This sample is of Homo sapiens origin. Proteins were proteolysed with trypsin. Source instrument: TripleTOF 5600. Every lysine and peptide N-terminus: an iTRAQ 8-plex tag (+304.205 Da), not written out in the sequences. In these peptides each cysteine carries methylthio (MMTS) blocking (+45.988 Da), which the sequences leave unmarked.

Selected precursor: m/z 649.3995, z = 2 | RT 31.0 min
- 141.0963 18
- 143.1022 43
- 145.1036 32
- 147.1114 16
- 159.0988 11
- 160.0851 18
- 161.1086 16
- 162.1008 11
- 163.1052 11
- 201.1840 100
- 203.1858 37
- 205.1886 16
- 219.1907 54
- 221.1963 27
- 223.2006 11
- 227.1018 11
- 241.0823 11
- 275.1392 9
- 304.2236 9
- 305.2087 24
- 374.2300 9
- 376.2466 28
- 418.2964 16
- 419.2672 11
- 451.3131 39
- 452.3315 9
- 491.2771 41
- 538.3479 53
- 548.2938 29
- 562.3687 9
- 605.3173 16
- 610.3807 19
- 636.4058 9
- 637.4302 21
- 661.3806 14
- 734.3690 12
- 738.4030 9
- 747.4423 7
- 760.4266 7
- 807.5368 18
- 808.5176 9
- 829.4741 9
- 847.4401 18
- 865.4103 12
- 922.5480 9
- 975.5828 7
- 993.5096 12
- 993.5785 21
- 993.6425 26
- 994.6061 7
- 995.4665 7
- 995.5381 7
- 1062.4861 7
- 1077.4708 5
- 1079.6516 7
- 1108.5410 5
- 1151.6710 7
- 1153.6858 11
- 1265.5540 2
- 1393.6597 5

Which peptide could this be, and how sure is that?
ADGIVSK
Est. probability: 99%

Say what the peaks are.
b1 376.2466, y1 451.3131, b2 491.2771, y2 538.3479, b3 548.2938, y3 637.4302, b4 661.3806, y5 807.5368, b6-H2O 829.4741, y6 922.5480

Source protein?
Small ribosomal subunit protein eS21 (RPS21, P63220), residues 75 to 81.